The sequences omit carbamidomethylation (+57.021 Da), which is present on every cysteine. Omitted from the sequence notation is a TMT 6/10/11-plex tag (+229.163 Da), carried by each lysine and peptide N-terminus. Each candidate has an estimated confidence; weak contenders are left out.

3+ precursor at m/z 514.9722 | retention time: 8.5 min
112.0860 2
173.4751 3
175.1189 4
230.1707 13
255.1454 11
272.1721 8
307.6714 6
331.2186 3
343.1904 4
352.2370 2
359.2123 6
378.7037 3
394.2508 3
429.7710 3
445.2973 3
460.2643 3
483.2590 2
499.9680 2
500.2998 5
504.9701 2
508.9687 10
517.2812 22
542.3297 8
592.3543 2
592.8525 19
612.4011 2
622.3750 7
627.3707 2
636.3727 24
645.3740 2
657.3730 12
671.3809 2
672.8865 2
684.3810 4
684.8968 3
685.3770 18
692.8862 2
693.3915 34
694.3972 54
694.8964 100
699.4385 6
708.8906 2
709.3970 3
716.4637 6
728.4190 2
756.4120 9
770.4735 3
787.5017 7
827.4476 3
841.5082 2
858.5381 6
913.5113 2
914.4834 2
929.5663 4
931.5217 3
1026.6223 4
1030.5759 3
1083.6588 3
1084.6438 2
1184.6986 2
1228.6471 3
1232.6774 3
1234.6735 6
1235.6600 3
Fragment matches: 175.1189 [y1 +R] | 272.1721 [y2 +P] | 716.4637 [y4 +SK] | 787.5017 [y5 +A] | 394.2508 [y5²⁺] | 858.5381 [y6 +A] | 429.7710 [y6²⁺] | 929.5663 [y7 +A] | 1026.6223 [y8 +P] | 1083.6588 [y9 +G] | 542.3297 [y9²⁺] | 1184.6986 [y10 +T] | 592.8525 [y10²⁺] | 359.2123 [b1 +E] | 460.2643 [b2 +T] | 517.2812 [b3 +G] | 685.3770 [b5 +PA] | 756.4120 [b6 +A] | 827.4476 [b7 +A] | 914.4834 [b8 +S] | 636.3727 [b9²⁺ +K] | 684.8968 [b10²⁺ +P] | 255.1454 [y2-NH3] | 612.4011 [y3-NH3] | 699.4385 [y4-NH3] | 770.4735 [y5-NH3] | 841.5082 [y6-NH3] | 627.3707 [b9-H2O²⁺] | 331.2186 [a1] | 728.4190 [a6] | 508.9687 [parent-H2O³⁺] | 445.2973 [SK internal] | 112.0860 [immonium R-NH3] | 230.1707 [tag ion]
Candidate peptides:
* ETGPAAASKPR: 99%
Elemental formula: C61[13C]8H117N17[15N]2O20 | Theoretical neutral mass: 1541.8931 Da | Matched intensity: 45% | Bond coverage: 10 of 10 | Measured neutral mass: 1541.895 Da | Residues the ladder does not order: none

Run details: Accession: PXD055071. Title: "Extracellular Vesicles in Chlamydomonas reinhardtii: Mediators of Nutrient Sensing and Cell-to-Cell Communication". In terms of species, the sample is from Chlamydomonas reinhardtii. Recorded for this sample: material: extracellular vesicles from culture medium. enzyme=trypsin. Note that the data were acquired on Orbitrap Fusion with HCD fragmentation.